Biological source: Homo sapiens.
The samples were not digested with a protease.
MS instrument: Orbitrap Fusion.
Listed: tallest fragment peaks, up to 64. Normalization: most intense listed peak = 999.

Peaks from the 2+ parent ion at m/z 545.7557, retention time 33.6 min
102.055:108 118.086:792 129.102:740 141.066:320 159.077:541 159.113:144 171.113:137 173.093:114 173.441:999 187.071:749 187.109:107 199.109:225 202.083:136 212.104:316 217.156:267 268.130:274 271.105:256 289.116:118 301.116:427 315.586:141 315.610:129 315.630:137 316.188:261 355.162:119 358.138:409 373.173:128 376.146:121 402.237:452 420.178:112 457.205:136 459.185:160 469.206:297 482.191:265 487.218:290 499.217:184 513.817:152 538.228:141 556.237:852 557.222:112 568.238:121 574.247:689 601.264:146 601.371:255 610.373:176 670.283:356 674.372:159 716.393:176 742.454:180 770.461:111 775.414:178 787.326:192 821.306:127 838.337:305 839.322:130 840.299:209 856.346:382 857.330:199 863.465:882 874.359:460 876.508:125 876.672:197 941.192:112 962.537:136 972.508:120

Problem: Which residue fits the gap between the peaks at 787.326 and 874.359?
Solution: Here the gap is 87.033, a match for serine (S) with its residue mass of 87.032.

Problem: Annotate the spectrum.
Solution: y1 +V 118.086; y2 +V 217.156; b2 +GE 187.071; b3 +N 301.116; b5 +PT 499.217; b8 +SSN 787.326; b9 +S 874.359; b5-NH3 482.191; b6-H2O 568.238; b9-H2O 856.346; b9-NH3 857.330; a2 159.077; internal SSN-H2O 271.105; internal SSN 289.116; internal PTSS 373.173; internal SSNS 376.146; internal PTSSN 487.218; internal PTSSNS 574.247; imm(E) 102.055

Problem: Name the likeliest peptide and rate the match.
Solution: GENPTSSNSVV
Estimated confidence: confident

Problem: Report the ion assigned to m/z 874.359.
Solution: m/z 874.359: b9, the first 9 residues (GENPTSSNS), charge 1+.

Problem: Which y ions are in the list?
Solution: y1 and y2.

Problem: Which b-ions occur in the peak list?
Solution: b2, b3, b5, b8 and b9.

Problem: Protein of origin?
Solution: Mucin-16 (MUC16, Q8WXI7), residues 2486 to 2496.